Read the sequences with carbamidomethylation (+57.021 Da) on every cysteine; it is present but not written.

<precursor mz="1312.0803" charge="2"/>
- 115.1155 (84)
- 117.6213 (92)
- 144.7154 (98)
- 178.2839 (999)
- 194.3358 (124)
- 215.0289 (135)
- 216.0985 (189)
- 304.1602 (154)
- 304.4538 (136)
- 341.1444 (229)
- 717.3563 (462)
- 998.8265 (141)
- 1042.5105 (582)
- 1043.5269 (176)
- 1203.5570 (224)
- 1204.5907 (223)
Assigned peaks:
  304.1602 y(2)
  717.3563 y(6)
  1042.5105 y(9)
  216.0985 b(2)
Potential peptides:
#1 TNTNVNCPIECFMPLDVQADRE: uncertain, 60%
Observed mass: 2622.146 Da

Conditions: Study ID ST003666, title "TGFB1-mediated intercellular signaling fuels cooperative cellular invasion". Material from Homo sapiens was analysed. Proteins were digested with trypsin. Instrument: Thermo Orbitrap Fusion Lumos Tribrid (fragmentation by HCD).